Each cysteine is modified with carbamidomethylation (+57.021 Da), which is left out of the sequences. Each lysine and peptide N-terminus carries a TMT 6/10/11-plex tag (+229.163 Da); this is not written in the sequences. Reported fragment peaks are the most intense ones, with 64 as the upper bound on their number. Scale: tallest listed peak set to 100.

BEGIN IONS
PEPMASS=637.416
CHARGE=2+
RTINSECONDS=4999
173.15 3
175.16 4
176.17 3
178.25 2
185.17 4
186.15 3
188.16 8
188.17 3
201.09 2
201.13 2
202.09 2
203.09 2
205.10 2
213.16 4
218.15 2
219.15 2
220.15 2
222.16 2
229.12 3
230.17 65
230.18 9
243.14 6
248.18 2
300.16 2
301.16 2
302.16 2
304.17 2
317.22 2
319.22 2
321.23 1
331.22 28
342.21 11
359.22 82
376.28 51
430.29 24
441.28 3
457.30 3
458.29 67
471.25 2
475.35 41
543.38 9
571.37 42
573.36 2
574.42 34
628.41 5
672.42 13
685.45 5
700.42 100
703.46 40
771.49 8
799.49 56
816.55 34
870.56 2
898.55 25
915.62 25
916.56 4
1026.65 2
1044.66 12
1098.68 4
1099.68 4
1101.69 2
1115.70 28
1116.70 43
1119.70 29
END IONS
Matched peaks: 185.17 -> VI-28 internal | 201.13 -> EV-28 internal | 213.16 -> VI internal | 229.12 -> EV internal | 230.17 -> whole tag | 243.14 -> IE internal | 331.22 -> a(1) | 342.21 -> VIE internal | 359.22 -> b(1) | 376.28 -> y(1) | 430.29 -> a(2) | 441.28 -> VIEV internal | 458.29 -> b(2) | 475.35 -> y(2) | 543.38 -> a(3) | 571.37 -> b(3) | 574.42 -> y(3) | 628.41 -> prec-18(2+) | 672.42 -> a(4) | 685.45 -> y(4)-18 | 700.42 -> b(4) | 703.46 -> y(4) | 771.49 -> a(5) | 799.49 -> b(5) | 816.55 -> y(5) | 870.56 -> a(6) | 898.55 -> b(6) | 915.62 -> y(6)
Possible sequences: {"EVIEVVK": "secure"}
PTMs: only the fixed ones; Molecular formula: C53[13C]8H106N10[15N]2O16; Theoretical neutral mass: 1272.8059 Da; Protein match: Orotate phosphoribosyltransferase (pyrE, B8FT06); Protein positions: 132-138; Species: Desulfitobacterium hafniense; Observed mass: 1272.817 Da

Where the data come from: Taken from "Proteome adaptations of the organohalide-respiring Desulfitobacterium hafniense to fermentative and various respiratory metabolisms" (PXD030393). Sample organism: Desulfitobacterium hafniense DCB-2. Experimental condition: strain: DCB-2; material: cells; extract: OFF-Gel peptide fraction; fraction: 02. Cleaved with trypsin. Setup: Orbitrap Fusion Lumos, HCD.